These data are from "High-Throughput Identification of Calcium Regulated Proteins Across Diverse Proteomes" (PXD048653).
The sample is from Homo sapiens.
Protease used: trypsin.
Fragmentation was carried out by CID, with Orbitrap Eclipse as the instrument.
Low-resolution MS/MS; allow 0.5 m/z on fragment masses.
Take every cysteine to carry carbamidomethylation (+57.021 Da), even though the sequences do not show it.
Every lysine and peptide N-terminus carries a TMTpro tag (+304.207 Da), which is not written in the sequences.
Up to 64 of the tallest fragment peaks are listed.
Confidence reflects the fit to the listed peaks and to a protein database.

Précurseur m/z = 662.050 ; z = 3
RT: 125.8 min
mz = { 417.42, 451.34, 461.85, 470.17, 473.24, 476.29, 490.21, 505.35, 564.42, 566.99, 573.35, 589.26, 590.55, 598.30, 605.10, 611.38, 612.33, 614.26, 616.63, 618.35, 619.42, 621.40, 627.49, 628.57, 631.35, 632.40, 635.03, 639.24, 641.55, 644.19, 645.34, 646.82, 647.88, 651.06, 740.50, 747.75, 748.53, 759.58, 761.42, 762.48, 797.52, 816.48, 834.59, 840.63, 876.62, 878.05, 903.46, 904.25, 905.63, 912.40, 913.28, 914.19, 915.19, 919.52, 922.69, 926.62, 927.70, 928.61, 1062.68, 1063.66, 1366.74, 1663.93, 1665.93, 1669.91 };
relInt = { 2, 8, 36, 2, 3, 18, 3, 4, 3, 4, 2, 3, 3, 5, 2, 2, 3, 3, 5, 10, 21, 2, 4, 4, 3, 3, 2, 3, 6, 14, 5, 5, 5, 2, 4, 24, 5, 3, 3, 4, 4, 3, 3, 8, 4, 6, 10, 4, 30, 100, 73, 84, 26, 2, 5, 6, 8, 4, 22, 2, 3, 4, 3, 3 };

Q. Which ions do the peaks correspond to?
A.
m/z 490.21: y3 +WER
m/z 922.69: y4 +K
m/z 461.85: y4^2+
m/z 619.42: y7^2+ +SLD
m/z 1366.74: y8 +E
m/z 740.50: y9^2+ +L
m/z 505.35: b2 +SI
m/z 618.35: b3 +L
m/z 834.59: b5 +ES
m/z 1062.68: b7 +LD
m/z 590.55: a3
m/z 747.75: b4 or b8^2+
m/z 905.63: b10^2+ or y4-NH3
m/z 1063.66: b7 isotope

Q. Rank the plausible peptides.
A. SILESLDKWER
Est. probability: 99%

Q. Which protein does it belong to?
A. cAMP-dependent protein kinase type I-alpha regulatory subunit (PRKAR1A, P10644), residues 254 to 264.